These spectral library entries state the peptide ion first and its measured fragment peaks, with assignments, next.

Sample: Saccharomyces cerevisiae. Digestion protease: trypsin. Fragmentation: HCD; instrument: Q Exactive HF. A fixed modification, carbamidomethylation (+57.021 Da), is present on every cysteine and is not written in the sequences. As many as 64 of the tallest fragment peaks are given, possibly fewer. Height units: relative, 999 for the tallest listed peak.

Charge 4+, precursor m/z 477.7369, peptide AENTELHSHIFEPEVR
110.072|334 "Imm-H"
120.081|552 "Imm-F"
129.102|212
130.086|93
136.076|320
143.118|136
147.113|143
155.082|257
159.091|178
159.113|101
169.097|104
169.133|161
171.077|97
173.092|660 "a2"
173.128|232
175.087|159
175.119|240 "y1"
183.149|86
187.108|239
197.128|203
201.087|277 "b2"
201.124|88
216.098|151 "internal NT"
221.258|86
225.098|145 "internal HS"
227.103|94 "internal EP"
250.645|208 "y4^2+"
274.187|552 "y2"
292.128|187
312.173|95
331.199|88
332.196|85
338.147|248
345.726|87
378.205|151
403.229|140 "y3"
453.268|162
469.253|174
496.240|105
500.284|999 "y4"
510.235|94 "b9^2+"
568.318|89
575.331|118
611.314|99 "y5-18"
614.657|90
619.258|85
625.818|107 "y10^2+"
629.323|279 "y5"
666.342|121
682.352|90 "y11^2+"
695.380|117
697.358|149
738.380|95
746.877|88 "y12^2+"
751.364|85
755.344|126
776.394|685 "y6"
819.388|104
885.028|110
889.479|201 "y7"
905.521|440
968.476|121
1026.541|136 "y8"
1113.582|136 "y9"
Chance of being right: 0.99

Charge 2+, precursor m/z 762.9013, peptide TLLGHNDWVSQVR
101.071|77 "Imm-Q"
110.072|566 "Imm-H"
120.081|61
129.102|57
136.076|74
159.092|61 "Imm-W"
167.093|134 "internal GH-28"
175.119|323 "y1"
178.061|62
182.081|61
183.149|408
187.144|999 "a2"
195.088|281 "internal GH"
211.144|284
215.139|752 "b2"
216.098|49 "internal SQ"
228.134|392 "internal QV"
252.109|109 "internal HN"
257.161|53 "y2-17"
263.150|54
274.187|91 "y2"
280.165|86
296.197|60
298.176|275
308.171|135 "internal LGH"
309.131|62 "internal GHN"
325.187|342
326.134|134
328.225|47 "b3"
355.199|67
367.136|55 "internal HND"
402.246|59 "y3"
410.276|134
422.211|46
424.157|92 "internal GHND"
438.271|86
472.251|50 "y4-17"
489.278|364 "y4"
494.308|161 "a5"
518.262|54
522.305|88 "b5"
536.271|640
537.241|60
562.268|71 "y9-17^2+"
570.781|512 "y9^2+"
581.774|138
588.347|227 "y5"
590.780|82 "y10-17^2+"
599.292|295 "y10^2+"
636.351|46 "b6"
646.829|56 "y11-18^2+"
647.325|89 "y11-17^2+"
655.834|295 "y11^2+"
712.379|59 "y12^2+"
751.374|72 "b7"
753.894|68 "prec-18^2+"
754.391|122 "prec-17^2+"
774.426|433 "y6"
889.453|300 "y7"
986.470|63 "y8-17"
1003.496|672 "y8"
1140.557|147 "y9"
1197.577|388 "y10"
1310.661|159 "y11"
Chance of being right: 0.99

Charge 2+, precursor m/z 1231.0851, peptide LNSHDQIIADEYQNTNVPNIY
136.076|47 "Imm-Y"
167.082|36
181.097|23
182.081|29 "y1"
184.108|60
200.139|52 "a2"
212.103|999
216.098|50
228.134|88 "b2"
245.128|22
270.145|22
280.166|140
292.129|22
295.166|60 "y2"
297.192|89
298.174|28
325.187|677 "internal PNI"
367.198|25
369.216|25
401.218|28
409.207|31 "y3"
419.179|35
424.251|27
429.208|45 "internal NTNV"
438.234|22
443.230|41
452.226|25 "b4"
456.246|26
488.247|23
489.235|111 "y4-17"
506.261|773 "y4"
516.230|817
533.310|33
540.239|37
541.336|25
551.320|66
567.251|61 "b5"
569.330|49
584.277|24
605.331|51 "y5"
663.298|139
680.377|40
688.405|38
695.311|137 "b6"
698.388|67
716.398|61
720.326|25
780.399|53 "a7"
790.381|21 "b7-18"
791.369|38 "b7-17"
808.395|203 "b7"
863.405|23
904.450|26 "b8-17"
921.480|143 "b8"
978.457|34 "b17^2+"
992.517|68 "b9"
994.533|23
1035.435|29
1107.544|89 "b10"
1236.586|73 "b11"
1399.650|43 "b12"
1527.713|38 "b13"
1856.853|29 "b16"
1955.917|55 "b17"
Chance of being right: 0.99